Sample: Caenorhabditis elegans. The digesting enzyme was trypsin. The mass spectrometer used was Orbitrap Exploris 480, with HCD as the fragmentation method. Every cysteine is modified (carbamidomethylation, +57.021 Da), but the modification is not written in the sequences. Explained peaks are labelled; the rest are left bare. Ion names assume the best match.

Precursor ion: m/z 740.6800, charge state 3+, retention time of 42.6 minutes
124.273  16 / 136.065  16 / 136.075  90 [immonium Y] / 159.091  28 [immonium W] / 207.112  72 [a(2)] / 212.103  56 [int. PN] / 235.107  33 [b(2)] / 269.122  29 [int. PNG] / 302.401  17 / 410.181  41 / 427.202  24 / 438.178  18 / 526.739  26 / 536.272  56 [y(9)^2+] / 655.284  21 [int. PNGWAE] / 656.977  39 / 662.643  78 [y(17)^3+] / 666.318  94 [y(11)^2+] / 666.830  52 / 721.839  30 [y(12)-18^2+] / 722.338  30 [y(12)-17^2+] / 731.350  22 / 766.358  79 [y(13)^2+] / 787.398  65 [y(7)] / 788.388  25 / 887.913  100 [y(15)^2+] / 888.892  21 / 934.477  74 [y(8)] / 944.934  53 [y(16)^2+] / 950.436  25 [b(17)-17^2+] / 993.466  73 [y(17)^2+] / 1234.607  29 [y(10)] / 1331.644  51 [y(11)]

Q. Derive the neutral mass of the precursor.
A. 2219.018 Da, which is the difference m/z − 1.00728 multiplied by 3.

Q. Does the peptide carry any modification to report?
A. None.

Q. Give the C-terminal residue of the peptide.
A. R = arginine.

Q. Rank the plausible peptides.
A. YAPNGWAEPYHFGNQLAER
Confidence: 99%